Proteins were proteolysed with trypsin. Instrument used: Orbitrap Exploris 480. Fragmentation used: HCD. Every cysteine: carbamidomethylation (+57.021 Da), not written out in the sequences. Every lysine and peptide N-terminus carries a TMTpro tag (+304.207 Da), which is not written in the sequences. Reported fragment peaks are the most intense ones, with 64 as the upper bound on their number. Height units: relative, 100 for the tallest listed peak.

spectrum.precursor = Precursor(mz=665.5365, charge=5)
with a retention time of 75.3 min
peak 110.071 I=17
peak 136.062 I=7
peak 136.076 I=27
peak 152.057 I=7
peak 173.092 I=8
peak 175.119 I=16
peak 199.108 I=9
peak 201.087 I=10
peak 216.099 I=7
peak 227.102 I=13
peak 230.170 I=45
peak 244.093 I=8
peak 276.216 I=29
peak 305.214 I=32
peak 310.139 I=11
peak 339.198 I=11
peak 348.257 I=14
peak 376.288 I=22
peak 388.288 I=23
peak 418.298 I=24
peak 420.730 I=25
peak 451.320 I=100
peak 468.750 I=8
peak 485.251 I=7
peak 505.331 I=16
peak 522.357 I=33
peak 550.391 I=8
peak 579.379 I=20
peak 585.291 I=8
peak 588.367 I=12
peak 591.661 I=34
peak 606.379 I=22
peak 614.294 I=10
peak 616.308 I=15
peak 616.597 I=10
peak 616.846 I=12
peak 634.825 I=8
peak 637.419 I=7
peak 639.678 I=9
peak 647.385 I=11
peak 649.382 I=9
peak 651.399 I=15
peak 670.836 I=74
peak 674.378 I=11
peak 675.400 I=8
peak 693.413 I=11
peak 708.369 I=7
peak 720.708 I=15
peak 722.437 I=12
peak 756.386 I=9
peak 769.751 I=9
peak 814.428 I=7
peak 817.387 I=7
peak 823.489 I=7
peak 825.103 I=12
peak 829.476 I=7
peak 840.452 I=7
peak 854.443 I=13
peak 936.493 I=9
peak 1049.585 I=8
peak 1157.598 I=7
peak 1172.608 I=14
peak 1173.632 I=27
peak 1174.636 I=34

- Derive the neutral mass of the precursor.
  3322.646 Da, which is the difference m/z − 1.00728 multiplied by 5.

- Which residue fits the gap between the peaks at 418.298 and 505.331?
  The difference is 87.033, which corresponds to serine (S), residue mass 87.032.

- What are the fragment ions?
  {"451.32": "y1", "522.36": "y2", "651.40": "y3", "722.44": "y4", "823.49": "y5", "1049.59": "y7", "418.30": "b1", "505.33": "b2", "606.38": "b3", "693.41": "b4", "936.49": "b6", "588.37": "b3-H2O", "675.40": "b4-H2O", "708.37": "internal-CKD", "305.21": "cleaved tag"}

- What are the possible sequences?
  LSTSQDAACKDAEECPETAEAK
Match confidence: 99%

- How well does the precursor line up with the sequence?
  theoretical_mz=665.5369; error=-0.5 ppm.